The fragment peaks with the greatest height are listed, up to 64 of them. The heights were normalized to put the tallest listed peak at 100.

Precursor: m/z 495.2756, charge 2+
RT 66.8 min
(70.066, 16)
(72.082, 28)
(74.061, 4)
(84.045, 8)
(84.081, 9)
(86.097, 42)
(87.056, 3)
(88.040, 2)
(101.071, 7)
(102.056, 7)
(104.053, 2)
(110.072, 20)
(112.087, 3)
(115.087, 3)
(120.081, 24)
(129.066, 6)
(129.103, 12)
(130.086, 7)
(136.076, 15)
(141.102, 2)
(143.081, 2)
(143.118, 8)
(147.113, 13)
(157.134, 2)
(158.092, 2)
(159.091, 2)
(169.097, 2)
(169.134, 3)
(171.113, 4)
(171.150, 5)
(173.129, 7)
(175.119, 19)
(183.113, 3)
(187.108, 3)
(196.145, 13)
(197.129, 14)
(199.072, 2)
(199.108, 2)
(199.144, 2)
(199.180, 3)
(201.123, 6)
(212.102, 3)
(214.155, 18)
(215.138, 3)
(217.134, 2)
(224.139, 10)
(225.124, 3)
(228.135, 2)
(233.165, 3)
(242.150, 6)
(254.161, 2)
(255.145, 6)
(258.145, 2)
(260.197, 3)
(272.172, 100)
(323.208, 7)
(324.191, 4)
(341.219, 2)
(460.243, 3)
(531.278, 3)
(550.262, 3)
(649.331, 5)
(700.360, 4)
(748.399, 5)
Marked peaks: 175.12 [y1 +R], 272.17 [y2 +P], 550.26 [y4 +YD], 649.33 [y5 +V], 748.40 [y6 +V], 242.15 [b2 +QI], 341.22 [b3 +V], 158.09 [y1-NH3], 254.16 [y2-H2O], 255.15 [y2-NH3], 224.14 [b2-H2O], 225.12 [b2-NH3], 323.21 [b3-H2O], 324.19 [b3-NH3], 101.07 [a1], 214.16 [a2], 171.15 [internal VV-CO], 199.14 [internal VV], 70.07 [immonium P], 72.08 [immonium V], 84.05 [immonium Q-NH3], 86.10 [immonium L/I], 88.04 [immonium D], 112.09 [immonium R-NH3], 136.08 [immonium Y]
Putative peptide: QIVVYDPR (99%)
PTMs: none
Molecular formula: C45H72N12O13
Theoretical neutral mass: 988.5342 Da
Error: +2.5 ppm
Explained intensity: 60%
Bonds covered: 5 of 7
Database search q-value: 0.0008

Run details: The study's record names Caenorhabditis elegans and Homo sapiens. Proteolytic enzyme: trypsin. Instrument = Q Exactive HF; fragmentation = HCD.